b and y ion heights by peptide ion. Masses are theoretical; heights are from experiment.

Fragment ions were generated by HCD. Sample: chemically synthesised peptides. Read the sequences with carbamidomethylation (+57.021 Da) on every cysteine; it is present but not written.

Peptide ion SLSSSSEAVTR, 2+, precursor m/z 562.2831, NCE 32
175.119 5 y1
201.123 35 b2
276.167 6 y2
288.155 8 b3
288.161 8 y5(2+)
375.187 1 b4
375.193 1 y7(2+)
375.235 4 y3
418.709 1 y8(2+)
446.272 12 y4
462.225 1 y9(2+)
575.315 9 y5
662.347 20 y6
749.379 28 y7
836.411 30 y8
923.443 100 y9
949.447 1 b10

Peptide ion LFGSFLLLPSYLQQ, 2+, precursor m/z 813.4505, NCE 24
147.076 67 y1
275.135 16 y2
405.213 9 b4
665.366 12 b6
735.367 100 y6
778.450 35 b7
848.451 39 y7
891.534 42 b8
1351.766 10 b12

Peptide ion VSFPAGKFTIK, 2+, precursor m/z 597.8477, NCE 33
147.113 11 y1
187.108 14 b2
260.197 3 y2
334.176 1 b3
347.218 1 y6(2+)
361.245 4 y3
382.737 3 y7(2+)
431.263 100 y8(2+)
468.253 1 b9(2+)
504.797 19 y9(2+)
508.313 10 y4
548.313 4 y10(2+)
636.408 3 y5
693.429 21 y6
764.466 28 y7
861.519 79 y8
935.499 1 b9
1008.588 7 y9
1048.583 1 b10
1095.620 6 y10

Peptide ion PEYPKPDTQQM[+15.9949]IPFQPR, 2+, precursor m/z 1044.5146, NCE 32
227.103 69 b2
272.172 35 y2
390.166 33 b3
400.230 5 y3
487.219 3 b4
615.314 22 b5
644.352 100 y5
737.361 30 y12(2+)
757.436 12 y6
827.393 14 b7
849.935 49 y14(2+)
904.471 4 y7
931.467 41 y15(2+)
1032.530 5 y8
1056.500 4 b9
1261.636 13 y10
1444.678 4 b12
1473.715 50 y12

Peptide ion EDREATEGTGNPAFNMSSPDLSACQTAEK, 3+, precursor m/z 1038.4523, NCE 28
147.113 12 y1
276.155 5 y2
347.193 10 y3
416.178 5 b7(2+)
448.240 12 y4
576.299 7 y5
580.744 15 b11(2+)
601.258 17 b5
610.285 28 y11(2+)
629.271 6 b12(2+)
664.789 9 b13(2+)
702.305 16 b6
736.329 23 y6
738.323 13 b14(2+)
795.345 12 b15(2+)
807.367 20 y7
831.348 26 b7
860.865 14 b16(2+)
888.369 12 b8
894.399 43 y8
977.438 11 y18(2+)
989.417 14 b9
1007.483 41 y9
1046.438 12 b10
1122.510 18 y10
1160.481 96 b11
1219.562 100 y11
1306.594 30 y12
1328.571 18 b13
1393.626 41 y13
1475.640 15 b14
1524.667 9 y14
1638.710 8 y15
1894.787 5 b18

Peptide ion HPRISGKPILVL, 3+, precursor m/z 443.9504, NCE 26
132.102 31 y1
231.170 32 y2
235.119 4 b2
388.730 6 b7(2+)
437.256 5 b8(2+)
493.798 58 b9(2+)
550.340 100 b10(2+)
596.892 52 y11(2+)
599.875 26 b11(2+)
776.453 9 b7

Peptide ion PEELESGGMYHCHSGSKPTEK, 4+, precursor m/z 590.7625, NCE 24
147.113 27 y1
227.103 97 b2
356.145 41 b3
417.222 37 y8(2+)
423.200 14 y11(3+)
469.229 31 b4
474.256 19 y4
477.554 20 y12(3+)
485.751 5 y9(2+)
509.871 15 b13(3+)
521.234 6 y13(3+)
538.882 30 b14(3+)
540.242 24 y14(3+)
559.249 28 y15(3+)
565.767 22 y10(2+)
588.259 90 y16(3+)
598.272 34 b5
615.758 8 b11(2+)
631.274 34 y17(3+)
634.296 57 y11(2+)
668.968 30 y18(3+)
685.304 8 b6
711.982 100 y19(3+)
715.828 41 y12(2+)
738.646 18 b20(3+)
746.404 11 y7
754.997 41 y20(3+)
764.303 13 b13(2+)
781.348 18 y13(2+)
809.859 13 y14(2+)
838.369 24 y15(2+)
881.885 27 y16(2+)
930.387 17 b9
946.407 16 y17(2+)